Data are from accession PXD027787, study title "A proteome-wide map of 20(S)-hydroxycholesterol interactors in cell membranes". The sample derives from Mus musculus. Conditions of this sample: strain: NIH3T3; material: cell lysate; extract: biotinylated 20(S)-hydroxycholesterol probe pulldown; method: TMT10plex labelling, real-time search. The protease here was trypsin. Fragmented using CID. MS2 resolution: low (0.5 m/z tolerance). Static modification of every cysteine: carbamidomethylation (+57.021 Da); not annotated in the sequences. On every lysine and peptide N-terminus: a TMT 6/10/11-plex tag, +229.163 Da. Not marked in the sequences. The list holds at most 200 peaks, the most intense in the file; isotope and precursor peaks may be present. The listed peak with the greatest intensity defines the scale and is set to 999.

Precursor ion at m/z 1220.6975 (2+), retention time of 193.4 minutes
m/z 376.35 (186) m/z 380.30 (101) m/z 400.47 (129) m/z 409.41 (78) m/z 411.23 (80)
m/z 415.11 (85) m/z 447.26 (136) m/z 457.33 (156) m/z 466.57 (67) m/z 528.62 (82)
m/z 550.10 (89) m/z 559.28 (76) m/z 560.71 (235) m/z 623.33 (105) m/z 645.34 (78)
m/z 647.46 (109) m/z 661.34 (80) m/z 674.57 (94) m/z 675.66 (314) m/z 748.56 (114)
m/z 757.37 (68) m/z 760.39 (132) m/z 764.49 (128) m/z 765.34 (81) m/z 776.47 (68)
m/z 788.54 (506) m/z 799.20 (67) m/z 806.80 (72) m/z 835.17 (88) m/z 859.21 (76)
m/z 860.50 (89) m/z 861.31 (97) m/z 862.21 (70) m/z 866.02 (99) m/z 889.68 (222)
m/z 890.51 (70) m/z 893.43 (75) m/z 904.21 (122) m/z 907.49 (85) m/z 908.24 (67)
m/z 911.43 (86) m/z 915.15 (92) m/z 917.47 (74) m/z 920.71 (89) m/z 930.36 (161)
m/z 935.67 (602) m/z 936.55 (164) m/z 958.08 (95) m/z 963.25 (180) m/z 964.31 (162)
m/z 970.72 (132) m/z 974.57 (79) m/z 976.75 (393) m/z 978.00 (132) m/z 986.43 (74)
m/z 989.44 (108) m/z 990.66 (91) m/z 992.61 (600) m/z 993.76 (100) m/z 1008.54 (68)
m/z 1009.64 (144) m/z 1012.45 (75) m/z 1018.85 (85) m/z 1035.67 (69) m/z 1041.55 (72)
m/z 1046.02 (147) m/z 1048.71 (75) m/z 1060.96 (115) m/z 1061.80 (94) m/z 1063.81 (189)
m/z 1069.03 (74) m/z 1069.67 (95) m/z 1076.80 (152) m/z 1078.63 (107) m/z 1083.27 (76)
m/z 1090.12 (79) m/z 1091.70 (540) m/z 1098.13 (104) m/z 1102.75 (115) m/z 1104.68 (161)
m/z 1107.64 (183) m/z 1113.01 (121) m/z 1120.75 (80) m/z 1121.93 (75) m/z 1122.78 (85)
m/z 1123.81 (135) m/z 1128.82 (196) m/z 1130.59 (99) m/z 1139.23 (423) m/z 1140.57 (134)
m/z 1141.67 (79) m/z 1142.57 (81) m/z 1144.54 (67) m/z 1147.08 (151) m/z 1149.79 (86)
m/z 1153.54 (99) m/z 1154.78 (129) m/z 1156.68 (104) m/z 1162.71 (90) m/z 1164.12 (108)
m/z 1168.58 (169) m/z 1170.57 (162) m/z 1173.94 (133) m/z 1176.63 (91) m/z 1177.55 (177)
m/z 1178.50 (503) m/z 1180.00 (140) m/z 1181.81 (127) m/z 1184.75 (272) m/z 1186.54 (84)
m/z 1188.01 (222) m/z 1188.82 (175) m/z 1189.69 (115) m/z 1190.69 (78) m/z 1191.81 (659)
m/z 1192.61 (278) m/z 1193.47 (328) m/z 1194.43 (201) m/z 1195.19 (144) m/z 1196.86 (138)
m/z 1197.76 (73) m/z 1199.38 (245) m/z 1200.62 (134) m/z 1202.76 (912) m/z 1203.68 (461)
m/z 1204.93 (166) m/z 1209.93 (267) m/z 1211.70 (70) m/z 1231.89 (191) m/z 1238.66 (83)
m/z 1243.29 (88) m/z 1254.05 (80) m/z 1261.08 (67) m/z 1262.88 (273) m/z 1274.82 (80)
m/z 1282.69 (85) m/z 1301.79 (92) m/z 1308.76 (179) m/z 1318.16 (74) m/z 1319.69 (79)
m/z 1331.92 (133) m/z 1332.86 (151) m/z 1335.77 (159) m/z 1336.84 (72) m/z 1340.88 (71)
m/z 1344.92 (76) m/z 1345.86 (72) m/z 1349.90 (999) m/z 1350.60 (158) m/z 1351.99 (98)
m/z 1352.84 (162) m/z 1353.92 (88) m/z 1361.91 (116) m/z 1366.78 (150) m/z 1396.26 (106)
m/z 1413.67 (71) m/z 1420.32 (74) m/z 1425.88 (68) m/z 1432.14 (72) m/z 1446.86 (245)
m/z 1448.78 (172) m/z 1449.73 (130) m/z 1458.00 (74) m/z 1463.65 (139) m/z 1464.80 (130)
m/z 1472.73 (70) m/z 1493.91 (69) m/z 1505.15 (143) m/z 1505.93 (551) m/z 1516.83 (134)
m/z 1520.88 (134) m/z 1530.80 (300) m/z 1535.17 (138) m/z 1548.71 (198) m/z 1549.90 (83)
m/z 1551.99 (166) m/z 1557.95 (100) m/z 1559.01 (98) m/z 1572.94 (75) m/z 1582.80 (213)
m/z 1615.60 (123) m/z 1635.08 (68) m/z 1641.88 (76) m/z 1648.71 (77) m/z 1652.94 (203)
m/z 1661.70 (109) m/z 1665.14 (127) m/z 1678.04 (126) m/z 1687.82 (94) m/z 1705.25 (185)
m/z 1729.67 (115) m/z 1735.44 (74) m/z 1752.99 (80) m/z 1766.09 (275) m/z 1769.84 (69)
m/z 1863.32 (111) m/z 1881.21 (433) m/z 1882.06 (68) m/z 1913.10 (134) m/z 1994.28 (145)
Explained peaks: 1349.90 is y11+; 1191.81 is y9+; 935.67 is b7+; 992.61 is b8+; 1505.93 is y13+; 1091.70 is b9+; 788.54 is b6+; 1178.50 is b10+; 1881.21 is b17+; 976.75 is y7+; 1766.09 is y15+ or b16+; 1262.88 is y10+; 1446.86 is b13-H2O+; 560.71 is y3+; 889.68 is y6+; 1652.94 is y14+; 1231.89 is b11-H2O+; 1063.81 is a9+; 376.35 is y1+; 1448.78 is y12+; 1551.99 is b14+; 936.55 is b7+ iso1; 1104.68 is y8+; 457.33 is b3+; 1994.28 is b18+; 447.26 is y2+; 1913.10 is y16+; 1449.73 is y12+ iso1; 400.47 is b2+; 1665.14 is b15+; 647.46 is a5+; 993.76 is b8+ iso1; 528.62 is b4+; 974.57 is b8-H2O+; 890.51 is y6+ iso1; 776.47 is y5+; 1882.06 is b17+ iso1; 1635.08 is y14-H2O+
Candidate peptides:
#1 AVGAFLFGVSASQSLTDIAK: 0.99
Elemental formula: C106[13C]8H184N24[15N]2O32
Calculated mass: 2439.3779 Da
Precursor error: +1.0 ppm
Intensity explained: 33%
Cleavages seen: 16 of 19
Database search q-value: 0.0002
Protein's organism: Mus musculus
Order not shown by the fragments: A1-V2, F5-L6, T16-D17